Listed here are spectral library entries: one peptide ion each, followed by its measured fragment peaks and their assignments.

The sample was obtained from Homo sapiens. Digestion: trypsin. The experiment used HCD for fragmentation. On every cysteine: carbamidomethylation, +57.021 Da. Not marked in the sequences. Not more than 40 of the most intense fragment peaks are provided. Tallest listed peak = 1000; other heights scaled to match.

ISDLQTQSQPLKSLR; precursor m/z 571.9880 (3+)
101.072   108 Imm-Q
129.102   204
136.076   130
169.098   108
173.129   191 a2
175.119   200 y1
197.128   121
201.124   211 b2
209.706   106
237.123   587
265.118   178
284.124   305
298.140   110 b3-H2O
316.151   235 b3
334.139   127
375.236   128 y3
383.193   162
433.210   133
456.258   119
522.261   1000
579.336   297 y10++
591.293   368
592.295   470
634.362   136 y11-H2O++
634.855   201 y11-NH3++
643.366   250 y11++
690.367   149
691.364   181
699.909   224 y12++
713.468   365 y6
757.421   463 y13++
760.399   593
791.931   107 y14-H2O++
800.937   838 y14++
875.429   175
876.456   227
877.464   564
928.559   205 y8
946.460   234
1157.663   140 y10
Reliability: 99%

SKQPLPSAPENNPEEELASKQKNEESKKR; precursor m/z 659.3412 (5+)
129.102   59
175.119   53 y1
183.149   50
199.108   55 b2-NH3
216.134   68 b2
227.102   76 internal PE
238.119   68
263.671   130
344.194   85 b3
382.227   55
391.233   48
396.225   65 b8-H2O++
405.229   63 b8++
441.245   69 b4
455.188   61 internal PENN
508.267   49
554.330   166 b5
617.558   157
617.808   110
621.814   888
622.064   1000
639.571   69
677.356   361 y17+++
681.382   79 y11++
681.582   50
685.595   155
685.845   245
715.373   85 y18+++
716.899   79 y12++
738.410   52 b7
753.384   97 y19+++
791.437   68 b8-H2O
796.399   60 y20+++
809.453   222 b8
823.077   118
828.751   784 y21+++
852.430   63 y22+++
902.479   64 y15++
913.796   136 y24+++
1015.531   156 y17++
Reliability: 99%

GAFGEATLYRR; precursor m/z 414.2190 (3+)
101.071   163 a2
103.055   14
112.087   16 Imm-R-NH3
120.081   629 Imm-F
129.066   86 b2
129.102   14
133.086   27
159.077   22 internal GE-CO
175.119   77 y1
177.102   17 internal FG-CO
187.071   33 internal GE
191.118   28
205.097   47 internal FG
231.113   14
258.109   15 internal GEA
334.138   25 internal FGE
335.900   14
354.712   29 y5++
371.532   35 y9+++
390.230   188 y6++
408.215   23 p-H2O+++
445.744   14 y7-H2O++
454.753   127 y7++
465.743   14
474.258   29 y8-H2O++
474.753   16 y8-NH3++
477.257   41 y3-NH3
483.262   1000 y8++
494.283   15 y3
547.790   21 y9-H2O++
556.796   746 y9++
590.340   29 y4-NH3
691.389   39 y5-NH3
708.414   12 y5
762.422   31 y6-NH3
791.405   18
809.415   14
938.480   16
948.487   19 y8-NH3
956.484   12
Reliability: 99%